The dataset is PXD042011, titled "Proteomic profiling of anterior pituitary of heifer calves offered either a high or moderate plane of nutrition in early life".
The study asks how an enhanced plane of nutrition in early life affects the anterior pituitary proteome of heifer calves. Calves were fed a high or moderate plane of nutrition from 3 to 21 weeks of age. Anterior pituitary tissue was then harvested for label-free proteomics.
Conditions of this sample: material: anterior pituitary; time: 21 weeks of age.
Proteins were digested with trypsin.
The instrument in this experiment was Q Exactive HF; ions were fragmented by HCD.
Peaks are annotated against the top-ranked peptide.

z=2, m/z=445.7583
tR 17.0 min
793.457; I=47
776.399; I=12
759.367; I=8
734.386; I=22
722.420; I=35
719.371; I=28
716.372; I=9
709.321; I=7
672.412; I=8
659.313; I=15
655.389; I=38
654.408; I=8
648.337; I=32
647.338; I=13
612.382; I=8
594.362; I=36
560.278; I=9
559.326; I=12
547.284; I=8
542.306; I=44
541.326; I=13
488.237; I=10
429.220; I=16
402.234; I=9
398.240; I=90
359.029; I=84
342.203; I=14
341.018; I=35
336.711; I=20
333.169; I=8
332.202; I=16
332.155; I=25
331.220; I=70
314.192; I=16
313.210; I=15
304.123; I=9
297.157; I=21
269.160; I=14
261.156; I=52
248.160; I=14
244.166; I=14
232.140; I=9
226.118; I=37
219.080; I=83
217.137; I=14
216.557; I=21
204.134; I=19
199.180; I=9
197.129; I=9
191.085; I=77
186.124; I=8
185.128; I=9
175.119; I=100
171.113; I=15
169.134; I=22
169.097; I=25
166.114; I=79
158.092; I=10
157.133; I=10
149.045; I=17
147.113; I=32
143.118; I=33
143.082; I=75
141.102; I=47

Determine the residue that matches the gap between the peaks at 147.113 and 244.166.
Subtraction gives 97.053, which matches the residue mass of proline (P) (97.053).

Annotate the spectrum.
a2 141.102
y1 147.113
b2 169.097
b3 226.118
y2 244.166
a4 269.160
b4 297.157
y4 398.240
y6 594.362
y8 722.420
y9 793.457

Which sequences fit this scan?
PAGAPVPGPK
Probability: 0.99
Not ruled out: none in contention

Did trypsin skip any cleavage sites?
No, none.

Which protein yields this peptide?
Zona occludens protein 1 (TJP1, A0AAA9S4Y0), residues 1387 to 1396.

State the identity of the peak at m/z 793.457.
The annotation at m/z 793.457 is y9, which stands for the last 9 residues (AGAPVPGPK), charge 1+.